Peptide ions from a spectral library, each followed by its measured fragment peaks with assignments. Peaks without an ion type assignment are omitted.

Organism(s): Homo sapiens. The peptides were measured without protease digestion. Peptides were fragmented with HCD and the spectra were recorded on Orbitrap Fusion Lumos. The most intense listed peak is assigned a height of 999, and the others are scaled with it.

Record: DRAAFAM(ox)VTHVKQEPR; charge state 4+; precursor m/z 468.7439
120.081	899	imm F
175.119	117	y1
272.171	709	y2
338.182	141	internal VTH
343.172	125	b3
414.209	815	b4
447.251	365	y7++
452.743	773	precursor-CH4SO++++
452.994	470	precursor-CH4SO++++ isotope
497.775	474	y8++
529.271	362	y4
533.283	159	a5
547.309	725	y9++
561.277	999	b5
588.828	358	y10-CH4SO++
604.321	126	a6
620.827	573	y10++
624.344	229	y11-CH4SO++
632.315	652	b6
656.343	360	y11++
657.368	402	y5
756.437	209	y6
779.352	153	b7
Confidence: 99%

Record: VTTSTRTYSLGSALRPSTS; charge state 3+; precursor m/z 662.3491
136.076	134	imm Y
173.128	315	a2
201.123	228	b2
391.181	76	y4
547.283	106	y5
660.368	250	y6
731.405	174	y7
797.930	127	b15++
798.923	99	y15++
818.435	227	y8
842.436	201	y16++
875.458	659	y9
883.955	121	y17-H2O++
892.960	999	y17++
934.480	85	y18-H2O++
943.483	392	y18++
979.484	71	b9-H2O
997.494	184	b9
1110.574	71	b10
Confidence: 99%

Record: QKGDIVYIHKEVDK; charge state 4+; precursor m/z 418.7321
120.080	175	b2-H2O++
129.102	999	y1-H2O
130.086	138	y1-NH3
136.075	538	imm Y
147.113	161	y1
240.134	185	b2-NH3
262.139	109	y2
266.161	72	internal HK
378.205	338	y6++
411.198	132	b4-H2O
412.180	321	b4-NH3
429.208	187	b4
434.746	176	y7++
490.249	126	y4
516.278	451	y8++
524.281	134	b5-H2O
525.263	250	b5-NH3
542.292	179	b5
565.814	145	y9++
618.346	227	y5
755.404	434	y6
868.482	122	y7
Confidence: 99%